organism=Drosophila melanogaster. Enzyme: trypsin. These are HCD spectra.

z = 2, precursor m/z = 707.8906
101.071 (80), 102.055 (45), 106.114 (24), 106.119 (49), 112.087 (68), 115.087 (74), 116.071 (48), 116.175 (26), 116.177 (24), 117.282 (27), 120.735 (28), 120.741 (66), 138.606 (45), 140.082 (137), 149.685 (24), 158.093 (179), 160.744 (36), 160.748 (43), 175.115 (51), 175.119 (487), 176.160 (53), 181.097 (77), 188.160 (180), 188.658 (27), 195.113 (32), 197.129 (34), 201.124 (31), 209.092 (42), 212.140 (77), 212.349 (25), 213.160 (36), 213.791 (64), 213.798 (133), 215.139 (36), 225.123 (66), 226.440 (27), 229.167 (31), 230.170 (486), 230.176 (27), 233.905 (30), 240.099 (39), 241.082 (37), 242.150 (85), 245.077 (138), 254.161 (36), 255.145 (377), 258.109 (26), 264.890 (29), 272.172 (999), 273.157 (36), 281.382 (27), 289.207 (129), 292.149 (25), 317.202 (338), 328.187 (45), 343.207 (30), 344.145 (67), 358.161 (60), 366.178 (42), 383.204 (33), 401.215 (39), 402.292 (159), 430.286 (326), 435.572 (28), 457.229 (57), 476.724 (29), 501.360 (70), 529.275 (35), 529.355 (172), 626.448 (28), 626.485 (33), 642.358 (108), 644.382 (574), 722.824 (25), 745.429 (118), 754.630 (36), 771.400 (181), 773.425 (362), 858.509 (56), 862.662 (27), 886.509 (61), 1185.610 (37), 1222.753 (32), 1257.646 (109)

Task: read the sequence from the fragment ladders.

Charge 2+ and m/z 707.8906 put the neutral mass of the precursor at 1413.767 Da.

From the C-terminus, the y series, with water plus one proton (19.018) as its origin:
y1 175.119: +156.101 = R
y2 272.172: +97.053 = P
y3 401.215: +129.043 = E
y4 529.275: +128.060 = Q
y5 642.358: +113.083 = L/I
y6 771.400: +129.042 = E
Gap from the last y ion to MH+: 643.37 = a gap that this step does not resolve

b ions read from the N-terminal end; the starting point is a proton (1.007):
b1 317.202: +316.195 = S with the terminal +229.16
b2 430.286: +113.084 = L/I
b3 529.355: +99.069 = V
b4 644.382: +115.027 = D
b5 773.425: +129.043 = E
b6 886.509: +113.084 = L/I

The sequence assigned to this spectrum is (tmt)-SLVDELQEPR, and its computed mass is 1413.767 Da. The mass differences alone cannot distinguish L from I.

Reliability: 0.99
Fragment assignments: {"101.07": "imm. Q", "102.06": "imm. E", "112.09": "imm. R-NH3", "158.09": "y1-NH3", "175.12": "y1", "213.16": "LV internal", "230.17": "intact tag", "240.10": "QE-H2O internal", "242.15": "LQ internal", "245.08": "DE internal", "254.16": "y2-H2O", "255.15": "y2-NH3", "258.11": "QE internal", "272.17": "y2", "289.21": "a1", "317.20": "b1", "328.19": "LVD internal", "344.15": "VDE internal", "358.16": "DEL internal", "383.20": "y3-H2O", "401.22": "y3", "402.29": "a2", "430.29": "b2", "457.23": "LVDE internal", "501.36": "a3", "529.28": "y4", "529.36": "b3", "642.36": "y5", "644.38": "b4", "745.43": "a5", "771.40": "y6", "773.43": "b5", "858.51": "a6", "886.51": "b6"}